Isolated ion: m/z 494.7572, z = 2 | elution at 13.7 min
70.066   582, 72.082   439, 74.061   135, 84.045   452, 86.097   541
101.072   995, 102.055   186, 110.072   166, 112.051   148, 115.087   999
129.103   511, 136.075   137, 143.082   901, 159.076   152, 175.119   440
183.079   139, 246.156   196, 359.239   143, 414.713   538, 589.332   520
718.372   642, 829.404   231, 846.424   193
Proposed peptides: {"AAQETEIAR": "99%"}
Modifications: none
Precursor error: +1.3 ppm
Order taken from the database: T5-E6
Identified fragments: Imm-T 74.061; Imm-E-H2O 84.045; Imm-L/I 86.097; Imm-Q 101.072; Imm-E 102.055; a2 115.087; b2 143.082; y1 175.119; y2 246.156; y3 359.239; y7-H2O++ 414.713; y5 589.332; y6 718.372; y7-NH3 829.404; y7 846.424

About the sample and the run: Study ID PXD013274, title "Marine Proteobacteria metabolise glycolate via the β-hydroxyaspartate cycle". Origin (species): Paracoccus denitrificans PD1222. Sample conditions: strain: PD1222; material: cells; time: mid-exponential phase; extract: SDS lysate, tryptic peptides (SP3). Proteolysis: trypsin. Which instrument? Q Exactive.